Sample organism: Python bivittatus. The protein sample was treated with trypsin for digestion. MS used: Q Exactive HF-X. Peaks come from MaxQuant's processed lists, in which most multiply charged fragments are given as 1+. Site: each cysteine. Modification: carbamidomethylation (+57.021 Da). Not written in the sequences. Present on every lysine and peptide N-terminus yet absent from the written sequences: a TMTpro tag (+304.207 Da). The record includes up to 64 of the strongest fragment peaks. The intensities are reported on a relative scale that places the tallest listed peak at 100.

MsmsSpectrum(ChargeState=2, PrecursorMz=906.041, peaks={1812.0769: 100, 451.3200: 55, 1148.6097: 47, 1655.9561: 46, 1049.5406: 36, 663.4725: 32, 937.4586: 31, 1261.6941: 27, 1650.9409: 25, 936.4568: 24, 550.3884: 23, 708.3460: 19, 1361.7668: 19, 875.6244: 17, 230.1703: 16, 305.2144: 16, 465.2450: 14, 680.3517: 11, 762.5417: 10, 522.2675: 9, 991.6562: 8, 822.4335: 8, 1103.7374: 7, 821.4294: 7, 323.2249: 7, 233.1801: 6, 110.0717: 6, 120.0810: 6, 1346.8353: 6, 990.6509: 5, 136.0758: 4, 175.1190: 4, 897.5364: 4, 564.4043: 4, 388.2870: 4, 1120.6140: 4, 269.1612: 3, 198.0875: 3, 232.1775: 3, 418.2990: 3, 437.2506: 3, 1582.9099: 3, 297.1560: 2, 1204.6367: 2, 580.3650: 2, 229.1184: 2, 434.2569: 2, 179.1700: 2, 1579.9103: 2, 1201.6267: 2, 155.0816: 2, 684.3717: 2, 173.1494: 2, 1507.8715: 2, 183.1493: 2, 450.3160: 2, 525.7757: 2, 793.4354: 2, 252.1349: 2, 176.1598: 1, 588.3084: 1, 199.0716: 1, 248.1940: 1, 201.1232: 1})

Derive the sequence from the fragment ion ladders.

Precursor: m/z 906.041; charge: 2+; neutral mass: 1810.067 Da.

y-ion ladder, read starting at the C-terminus, from H2O plus a proton (19.018):
y1 451.3200: +432.3022 = K(+304.21)
y2 550.3884: +99.0684 = V
y3 663.4725: +113.0841 = L/I
y4 762.5417: +99.0692 = V
y5 875.6244: +113.0827 = L/I
y6 990.6509: +115.0265 = D
y7 1103.7374: +113.0865 = L/I
y9 1346.8353: +243.0979 = tentatively D + Q, or E + N, or G + W, order unknown
Interval from the last y ion to the full peptide (MH+): 464.24 = C(+57.02) with the terminal +304.21

b ions, from the N-terminus, starting at a proton (1.007):
b1 465.2450: +464.2377 = C(+57.02) with the terminal +304.21
b2 522.2675: +57.0225 = G
b3 708.3460: +186.0785 = W
b4 821.4294: +113.0834 = L/I
b5 936.4568: +115.0274 = D
b6 1049.5406: +113.0838 = L/I
b7 1148.6097: +99.0691 = V
b8 1261.6941: +113.0844 = L/I
Last b ion to MH+ minus water: 531.37 = tentatively K(+304.21) + V, order unknown

matched_peptide = CGWLDLVLVK; calculated_mass = 1810.067 Da. The ladders do not distinguish L from I.

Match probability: 0.99
What each peak is: y1 at 451.3200 | b7 at 1148.6097 | b6 at 1049.5406 | y3 at 663.4725 | b8 at 1261.6941 | b5 at 936.4568 | y2 at 550.3884 | b3 at 708.3460 | y5 at 875.6244 | tag ion at 305.2144 | b1 at 465.2450 | a3 at 680.3517 | y4 at 762.5417 | b2 at 522.2675 | y7 at 1103.7374 | b4 at 821.4294 | y9 at 1346.8353 | y6 at 990.6509 | a7 at 1120.6140 | a1 at 437.2506 | internal-LD at 229.1184 | a4 at 793.4354 | internal-LD-CO at 201.1232